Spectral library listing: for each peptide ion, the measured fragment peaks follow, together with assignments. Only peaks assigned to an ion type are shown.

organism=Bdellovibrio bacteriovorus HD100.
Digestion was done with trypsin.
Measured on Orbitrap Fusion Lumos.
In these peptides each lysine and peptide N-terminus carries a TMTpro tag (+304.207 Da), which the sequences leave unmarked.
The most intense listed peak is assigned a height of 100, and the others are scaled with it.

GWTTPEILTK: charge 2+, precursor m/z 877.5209
305.215 33 cleaved tag
362.236 35 b(1)
451.320 54 y(1)
520.321 18 a(2)
548.315 29 b(2)
552.368 46 y(2)
649.361 42 b(3)
665.451 43 y(3)
722.410 18 a(4)
732.398 25 b(4)-H2O
750.411 72 b(4)
869.013 22 p-NH3²⁺
976.505 38 b(6)
1004.633 85 y(6)
1005.632 100 y(6) 13C
1089.593 22 b(7)
1105.679 27 y(7)
Reliability: 99%

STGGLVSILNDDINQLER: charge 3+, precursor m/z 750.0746
175.118 12 y(1)
545.302 8 y(4)
607.336 88 b(4)
659.345 23 y(5)
692.424 16 a(5)
720.419 100 b(5)
772.430 26 y(6)
819.486 21 b(6)
887.457 16 y(7)
888.514 50 b(7)-H2O
906.518 35 b(7)
1001.586 8 b(8)-H2O
1002.482 27 y(8)
1019.608 8 b(8)
1099.502 18 y(9)-NH3
1116.520 49 y(9)
1212.583 9 y(10)-NH3
1229.606 41 y(10)
Reliability: 99%

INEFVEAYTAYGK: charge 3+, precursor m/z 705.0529
300.155 19 internal-VEA
305.215 30 cleaved tag
418.298 16 b(1)
451.319 89 y(1)
508.340 100 y(2)
661.383 93 b(3)
671.405 74 y(3)
742.438 28 y(4)
808.451 98 b(4)
825.484 12 y(5)-H2O
907.522 41 b(5)
1036.565 41 b(6)
1107.598 24 b(7)
Reliability: 99%

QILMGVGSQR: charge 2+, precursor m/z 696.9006
286.150 17 y(2)-NH3
305.213 58 cleaved tag
430.204 21 y(4)-NH3
433.273 100 b(1)
447.228 26 y(4)
518.364 17 a(2)
546.356 63 b(2)
586.293 23 y(6)-NH3
603.321 51 y(6)
659.439 95 b(3)
734.361 52 y(7)
790.482 45 b(4)
847.441 54 y(8)
946.575 20 b(6)
960.527 73 y(9)
Reliability: 99%

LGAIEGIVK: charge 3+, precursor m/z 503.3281
305.214 8 cleaved tag
390.305 4 a(1)
418.298 12 b(1)
451.319 100 y(1)
475.320 17 b(2)
518.361 12 a(3)
546.356 97 b(3)
550.387 84 y(2)
631.449 8 a(4)
659.440 55 b(4)
720.493 9 y(4)
788.480 18 b(5)
845.503 65 b(6)
Reliability: 99%